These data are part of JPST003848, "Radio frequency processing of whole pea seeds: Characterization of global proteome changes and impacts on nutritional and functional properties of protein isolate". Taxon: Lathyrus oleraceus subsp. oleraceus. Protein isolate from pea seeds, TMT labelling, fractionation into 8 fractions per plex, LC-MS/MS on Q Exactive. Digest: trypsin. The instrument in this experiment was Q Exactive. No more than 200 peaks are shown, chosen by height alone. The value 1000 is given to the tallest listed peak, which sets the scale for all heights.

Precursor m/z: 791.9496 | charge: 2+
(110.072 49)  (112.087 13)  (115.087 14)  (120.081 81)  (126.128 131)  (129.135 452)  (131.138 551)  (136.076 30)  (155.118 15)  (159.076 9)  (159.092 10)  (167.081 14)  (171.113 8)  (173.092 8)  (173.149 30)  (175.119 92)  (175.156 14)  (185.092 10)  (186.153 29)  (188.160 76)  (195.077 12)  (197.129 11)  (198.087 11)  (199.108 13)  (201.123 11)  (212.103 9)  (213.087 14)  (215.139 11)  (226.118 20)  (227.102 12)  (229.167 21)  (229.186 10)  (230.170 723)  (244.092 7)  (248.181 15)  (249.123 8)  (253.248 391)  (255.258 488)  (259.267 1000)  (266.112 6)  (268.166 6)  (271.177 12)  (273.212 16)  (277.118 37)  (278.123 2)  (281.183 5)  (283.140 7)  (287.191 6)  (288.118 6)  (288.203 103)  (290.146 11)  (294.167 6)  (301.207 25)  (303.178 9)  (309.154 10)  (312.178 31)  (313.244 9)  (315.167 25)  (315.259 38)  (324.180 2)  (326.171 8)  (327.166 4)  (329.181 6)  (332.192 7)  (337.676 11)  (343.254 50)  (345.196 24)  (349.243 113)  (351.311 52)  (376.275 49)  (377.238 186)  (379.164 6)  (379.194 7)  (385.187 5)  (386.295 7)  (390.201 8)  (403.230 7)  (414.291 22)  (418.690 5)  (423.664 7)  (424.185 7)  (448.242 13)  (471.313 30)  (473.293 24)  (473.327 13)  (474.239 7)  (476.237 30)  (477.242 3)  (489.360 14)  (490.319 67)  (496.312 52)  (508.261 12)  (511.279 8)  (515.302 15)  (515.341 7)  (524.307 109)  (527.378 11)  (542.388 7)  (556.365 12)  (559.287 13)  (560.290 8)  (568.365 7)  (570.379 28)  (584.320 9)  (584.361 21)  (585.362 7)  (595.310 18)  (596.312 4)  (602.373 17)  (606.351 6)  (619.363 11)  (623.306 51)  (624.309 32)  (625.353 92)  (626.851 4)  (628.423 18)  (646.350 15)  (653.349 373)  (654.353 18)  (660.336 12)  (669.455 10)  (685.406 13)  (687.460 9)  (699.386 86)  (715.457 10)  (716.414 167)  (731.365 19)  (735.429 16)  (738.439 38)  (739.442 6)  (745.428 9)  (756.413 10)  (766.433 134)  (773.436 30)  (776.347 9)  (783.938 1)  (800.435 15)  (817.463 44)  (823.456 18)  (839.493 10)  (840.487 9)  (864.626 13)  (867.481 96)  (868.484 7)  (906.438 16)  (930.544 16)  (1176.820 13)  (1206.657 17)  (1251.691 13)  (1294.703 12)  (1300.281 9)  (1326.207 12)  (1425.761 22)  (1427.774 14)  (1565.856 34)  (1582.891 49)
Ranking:
* (+229.16)-FFEITPEK(+229.16)N	0.50
* (+229.16)-FFELTPEK(+229.16)N	0.50
Leucine and isoleucine cannot be told apart here.
Precursor neutral mass: 1581.885 Da
Peak identities for the leading candidate: y2 at 490.319, y3 at 619.363, y4 at 716.414, y5 at 817.463, y6 at 930.544, y8 at 1206.657, b1 at 377.238, b2 at 524.307, b3 at 653.349, b4 at 766.433, b5 at 867.481, y2-NH3 at 473.293, y4-NH3 at 699.386, y5-NH3 at 800.435, a1 at 349.243, a2 at 496.312, a3 at 625.353, a4 at 738.439, parent at 1582.891, int FEI at 390.201, int PEK(+229.16) at 584.361, int TPEK(+229.16) at 685.406, immonium F at 120.081, cleaved tag at 230.170, reporter at 126.128, reporter at 129.135, reporter at 131.138, int PEK(+229.16) M+1 at 585.362, b3 M+1 at 654.353, a4 M+1 at 739.442, b5 M+1 at 868.484